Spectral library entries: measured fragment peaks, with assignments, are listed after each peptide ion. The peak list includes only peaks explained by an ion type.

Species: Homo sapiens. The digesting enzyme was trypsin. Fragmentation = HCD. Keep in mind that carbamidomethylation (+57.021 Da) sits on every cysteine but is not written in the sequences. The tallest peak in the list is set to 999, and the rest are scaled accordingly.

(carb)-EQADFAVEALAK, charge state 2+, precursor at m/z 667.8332
101.071; I=944 <immonium Q>
102.055; I=538 <immonium E>
120.081; I=525 <immonium F>
129.102; I=532 <y1-H2O+>
130.086; I=240 <y1-NH3+>
145.061; I=498 <a1+>
147.113; I=341 <y1+>
173.056; I=999 <b1+>
201.123; I=132 <y2-NH3+>
218.150; I=534 <y2+>
283.104; I=146 <b2-H2O+>
284.087; I=143 <b2-NH3+>
300.155; I=315 <internal AVE>
301.114; I=674 <b2+>
315.130; I=248 <internal QAD>
318.181; I=100 <internal FAV>
331.234; I=221 <y3+>
334.139; I=279 <internal ADF>
371.191; I=168 <internal AVEA>
372.151; I=129 <b3+>
402.271; I=383 <y4+>
405.176; I=98 <internal ADFA>
487.177; I=182 <b4+>
531.315; I=302 <y5+>
630.383; I=343 <y6+>
701.418; I=459 <y7+>
848.490; I=220 <y8+>
963.516; I=285 <y9+>
1034.552; I=186 <y10+>
Confidence in the match: 99%